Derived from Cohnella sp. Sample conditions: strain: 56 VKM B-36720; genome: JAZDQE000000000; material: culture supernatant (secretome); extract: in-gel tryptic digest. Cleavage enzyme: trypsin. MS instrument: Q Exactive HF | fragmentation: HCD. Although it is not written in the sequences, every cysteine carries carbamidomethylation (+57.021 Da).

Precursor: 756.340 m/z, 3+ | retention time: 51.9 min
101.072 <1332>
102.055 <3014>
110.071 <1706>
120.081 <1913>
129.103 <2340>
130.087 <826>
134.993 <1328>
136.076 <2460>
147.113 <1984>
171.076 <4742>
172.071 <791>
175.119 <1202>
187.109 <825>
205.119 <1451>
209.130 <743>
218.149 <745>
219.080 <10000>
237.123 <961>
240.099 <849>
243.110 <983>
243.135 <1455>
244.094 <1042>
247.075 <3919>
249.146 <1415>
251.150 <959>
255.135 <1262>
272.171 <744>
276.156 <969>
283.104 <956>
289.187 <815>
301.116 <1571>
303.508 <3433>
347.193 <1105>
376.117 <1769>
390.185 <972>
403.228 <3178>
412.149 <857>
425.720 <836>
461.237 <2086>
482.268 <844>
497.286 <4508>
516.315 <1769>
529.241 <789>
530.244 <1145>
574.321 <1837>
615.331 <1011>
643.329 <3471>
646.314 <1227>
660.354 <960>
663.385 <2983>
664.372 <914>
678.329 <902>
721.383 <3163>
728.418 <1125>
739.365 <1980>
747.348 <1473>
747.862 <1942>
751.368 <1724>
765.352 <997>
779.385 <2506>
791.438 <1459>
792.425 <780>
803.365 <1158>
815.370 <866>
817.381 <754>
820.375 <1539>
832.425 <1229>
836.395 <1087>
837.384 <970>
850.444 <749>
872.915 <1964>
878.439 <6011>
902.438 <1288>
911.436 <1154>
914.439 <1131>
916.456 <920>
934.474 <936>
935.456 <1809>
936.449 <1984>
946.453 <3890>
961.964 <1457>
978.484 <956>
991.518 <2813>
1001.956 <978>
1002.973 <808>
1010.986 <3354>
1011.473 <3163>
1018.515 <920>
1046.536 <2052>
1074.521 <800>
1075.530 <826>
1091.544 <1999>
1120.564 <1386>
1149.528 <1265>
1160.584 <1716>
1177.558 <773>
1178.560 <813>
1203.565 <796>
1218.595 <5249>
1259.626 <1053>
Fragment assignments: y1 +R 175.119, y2 +P 272.171, y5 +PGA 497.286, y5++ 249.146, y6 +Y 660.354, y7 +C 820.375, y11 1218.595, y12++ +H 678.329, y15++ +NQF 872.915, y16++ +F 946.453, y17++ +E 1010.986, b2 +DM 247.075, b3 +E 376.117, y6-NH3 643.329, y7-NH3 803.365, y17-H2O++ 1001.956, a2 219.080, imm(Q) 101.072, imm(E) 102.055, imm(H) 110.071, imm(F) 120.081, imm(Y) 136.076
Call: DMEFNQFHPTSLCYPGAPR
ID confidence: 99%
PTMs: only the fixed ones; Share of listed intensity explained: 33%; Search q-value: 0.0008; Stretches of unproven order: D1-M2, N5-F7, P9-L12, P15-A17